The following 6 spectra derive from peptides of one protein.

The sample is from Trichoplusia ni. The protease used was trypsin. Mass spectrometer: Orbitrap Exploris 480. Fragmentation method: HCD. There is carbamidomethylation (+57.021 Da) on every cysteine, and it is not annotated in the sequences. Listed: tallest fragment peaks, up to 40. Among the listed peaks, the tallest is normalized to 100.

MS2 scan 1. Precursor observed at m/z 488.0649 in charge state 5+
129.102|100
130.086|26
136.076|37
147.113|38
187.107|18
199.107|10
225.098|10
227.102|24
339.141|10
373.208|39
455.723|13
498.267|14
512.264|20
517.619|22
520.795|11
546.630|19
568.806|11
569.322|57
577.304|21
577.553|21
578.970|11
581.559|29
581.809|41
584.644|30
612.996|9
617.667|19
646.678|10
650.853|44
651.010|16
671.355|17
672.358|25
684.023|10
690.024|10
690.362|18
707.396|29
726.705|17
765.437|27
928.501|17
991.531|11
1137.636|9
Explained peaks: y1 +K (147.11), y3 +PE (373.21), y3^2 (187.11), y9^2 (520.80), y10 +P (1137.64), y10^2 (569.32), y11^2 +Y (650.85), y12^2 +I (707.40), y13^3 +H (517.62), y14^3 +S (546.63), y15^3 +N (584.64), y17^3 +SV (646.68), b9^2 (512.26), b10^2 +I (568.81), b16^3 (617.67), y1-H2O (129.10), y1-NH3 (130.09), int. PE-CO (199.11), int. SH (225.10), int. PE (227.10), int. NSH (339.14), imm Y (136.08)
First choice: IKQESVNSHIYPAIRNVNPEK
Chance of being right: 99%

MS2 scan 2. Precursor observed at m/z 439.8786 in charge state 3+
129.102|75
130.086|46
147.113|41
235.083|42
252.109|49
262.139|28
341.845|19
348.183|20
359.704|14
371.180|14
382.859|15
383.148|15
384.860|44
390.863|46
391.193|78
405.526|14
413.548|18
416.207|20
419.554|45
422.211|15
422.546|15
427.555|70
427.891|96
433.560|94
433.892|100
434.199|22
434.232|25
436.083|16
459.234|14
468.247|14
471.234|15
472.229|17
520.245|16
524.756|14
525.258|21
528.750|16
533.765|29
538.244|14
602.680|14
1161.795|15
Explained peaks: y1 +K (147.11), y2 +D (262.14), y7^2 (468.25), y8^2 +M (533.77), b2 +NH (252.11), b3 +M (383.15), b7^2 (471.23), b8^2 +D (528.75), y1-H2O (129.10), y1-NH3 (130.09), y7-H2O^2 (459.23), y8-H2O^2 (524.76), y8-NH3^2 (525.26), b2-NH3 (235.08), p-NH3^3 (434.20)
First choice: NHMHRHKDDK
Chance of being right: 99%

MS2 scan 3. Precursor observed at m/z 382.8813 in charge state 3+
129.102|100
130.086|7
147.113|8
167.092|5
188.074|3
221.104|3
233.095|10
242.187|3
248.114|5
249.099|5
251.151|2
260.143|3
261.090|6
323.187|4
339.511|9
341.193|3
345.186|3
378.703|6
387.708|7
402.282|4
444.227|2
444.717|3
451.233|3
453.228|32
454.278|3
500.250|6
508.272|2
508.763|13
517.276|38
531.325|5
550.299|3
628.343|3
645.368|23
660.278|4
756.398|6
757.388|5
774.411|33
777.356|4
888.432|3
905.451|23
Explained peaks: y1 +K (147.11), y3 +RV (402.28), y4 +E (531.33), y5 +N (645.37), y5^2 (323.19), y6 +E (774.41), y6^2 (387.71), y7 +M (905.45), y7^2 (453.23), y8^2 +K (517.28), y8^3 (345.19), b2 +IK (242.19), b7^2 (451.23), y1-H2O (129.10), y1-NH3 (130.09), y5-NH3 (628.34), y6-H2O (756.40), y6-NH3 (757.39), y6-H2O^2 (378.70), y7-NH3 (888.43), y7-H2O^2 (444.23), y7-NH3^2 (444.72), y8-H2O^2 (508.27), y8-NH3^2 (508.76), int. ME-CO (233.10), int. KM (260.14), int. ME (261.09)
First choice: IKMENERVK
Chance of being right: 99%

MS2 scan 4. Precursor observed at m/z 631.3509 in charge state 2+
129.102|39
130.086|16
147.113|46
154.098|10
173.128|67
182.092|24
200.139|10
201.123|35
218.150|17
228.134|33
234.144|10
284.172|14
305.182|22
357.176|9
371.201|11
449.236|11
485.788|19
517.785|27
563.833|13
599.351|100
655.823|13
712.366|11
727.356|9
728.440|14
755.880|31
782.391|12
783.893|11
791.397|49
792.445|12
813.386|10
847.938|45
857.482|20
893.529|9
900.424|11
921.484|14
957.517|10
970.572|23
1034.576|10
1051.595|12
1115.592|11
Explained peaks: y1 +K (147.11), y2 +A (218.15), y3 +S (305.18), y7 (792.45), y8 +E (921.48), y9 +I (1034.58), y9^2 (517.79), b3 +AGV (228.13), b9 (957.52), b11 +SA (1115.59), y1-H2O (129.10), y1-NH3 (130.09), y2-NH3 (201.12), y7-CH4SO (728.44), y8-CH4SO (857.48), y9-CH4SO (970.57), y9-CH4SO^2 (485.79), b11-CH4SO (1051.60), a3 (200.14), p-CH4SO^2 (599.35)
First choice: AGVIEM[+15.9949]RALSAK
Chance of being right: 99%

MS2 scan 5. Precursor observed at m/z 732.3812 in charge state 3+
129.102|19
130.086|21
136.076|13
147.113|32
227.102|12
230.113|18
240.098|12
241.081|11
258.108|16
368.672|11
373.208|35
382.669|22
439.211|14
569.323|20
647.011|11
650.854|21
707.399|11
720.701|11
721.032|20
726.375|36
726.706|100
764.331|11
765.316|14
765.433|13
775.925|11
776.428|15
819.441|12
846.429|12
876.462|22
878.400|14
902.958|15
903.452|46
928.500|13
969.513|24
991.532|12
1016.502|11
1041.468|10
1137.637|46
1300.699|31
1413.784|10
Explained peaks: y1 +K (147.11), y3 +PE (373.21), y10 (1137.64), y10^2 (569.32), y11 +Y (1300.70), y11^2 (650.85), y12 +I (1413.78), y12^2 (707.40), y13^2 +H (775.93), y14^2 +S (819.44), y15^2 +N (876.46), y17^2 +SV (969.51), b2 +QE (258.11), y1-H2O (129.10), y1-NH3 (130.09), b2-H2O (240.10), b2-NH3 (241.08), b7-H2O (764.33), b7-NH3 (765.32), b7-H2O^2 (382.67), b8-NH3 (878.40), b8-H2O^2 (439.21), b9-NH3 (1041.47), b15-NH3^2 (846.43), b16-H2O^2 (902.96), b16-NH3^2 (903.45), b18-NH3^2 (1016.50), a2 (230.11), p-H2O^3 (726.38), p-NH3^3 (726.71), int. PE (227.10), imm Y (136.08), y13^2 13C (776.43)
First choice: QESVNSHIYPAIRNVNPEK
Chance of being right: 99%

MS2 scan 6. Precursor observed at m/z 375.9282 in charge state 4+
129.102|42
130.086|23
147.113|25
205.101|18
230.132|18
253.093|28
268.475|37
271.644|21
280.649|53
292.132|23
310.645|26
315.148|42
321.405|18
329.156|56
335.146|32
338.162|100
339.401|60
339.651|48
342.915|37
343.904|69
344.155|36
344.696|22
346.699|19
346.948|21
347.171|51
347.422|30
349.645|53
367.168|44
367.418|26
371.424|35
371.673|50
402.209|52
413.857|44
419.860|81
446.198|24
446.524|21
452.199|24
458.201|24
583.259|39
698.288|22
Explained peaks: y1 +K (147.11), y5^2 (344.70), y5^3 (230.13), y6^2 +D (402.21), y6^3 (268.48), y11^4 (347.17), b2 +DH (253.09), b3^2 +R (205.10), b5 +SS (583.26), b5^2 (292.13), b6 +D (698.29), b6^2 (349.65), b10^3 (413.86), b11^3 +D (452.20), y1-H2O (129.10), y1-NH3 (130.09), p-H2O^4 (371.42), p-NH3^4 (371.67), int. RSSD (446.20), y11^4 13C (347.42)
First choice: DHRSSDDRRNDK
Chance of being right: 99%

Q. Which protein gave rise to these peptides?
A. Uncharacterized protein LOC113496134 (LOC113496134, A0A7E5VRY9).

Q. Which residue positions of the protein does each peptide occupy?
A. IKQESVNSHIYPAIRNVNPEK (254-274), QESVNSHIYPAIRNVNPEK (256-274), IKMENERVK (280-288), AGVIEMRALSAK (747-758), NHMHRHKDDK (961-970), DHRSSDDRRNDK (1007-1018).

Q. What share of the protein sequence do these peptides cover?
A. The peptides include 64 of the 1050 residues of the protein (6%).